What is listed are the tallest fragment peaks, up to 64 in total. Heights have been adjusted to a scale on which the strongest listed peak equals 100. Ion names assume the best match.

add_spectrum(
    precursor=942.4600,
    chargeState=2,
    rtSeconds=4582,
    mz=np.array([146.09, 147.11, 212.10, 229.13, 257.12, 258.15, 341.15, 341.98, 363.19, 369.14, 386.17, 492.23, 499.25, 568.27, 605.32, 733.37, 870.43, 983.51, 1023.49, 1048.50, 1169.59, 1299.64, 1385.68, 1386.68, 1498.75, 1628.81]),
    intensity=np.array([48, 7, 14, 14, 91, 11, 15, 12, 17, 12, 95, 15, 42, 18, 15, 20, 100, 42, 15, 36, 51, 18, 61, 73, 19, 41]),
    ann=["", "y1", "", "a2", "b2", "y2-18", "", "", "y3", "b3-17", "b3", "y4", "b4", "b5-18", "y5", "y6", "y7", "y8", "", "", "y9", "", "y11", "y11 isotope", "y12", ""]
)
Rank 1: (cam)-AQELSEWIHQLESEK
Confidence: moderate

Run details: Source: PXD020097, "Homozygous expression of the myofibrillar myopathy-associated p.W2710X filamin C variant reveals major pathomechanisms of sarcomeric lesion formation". The origin of the sample is Mus musculus. Digested with trypsin. Data were collected on Q Exactive.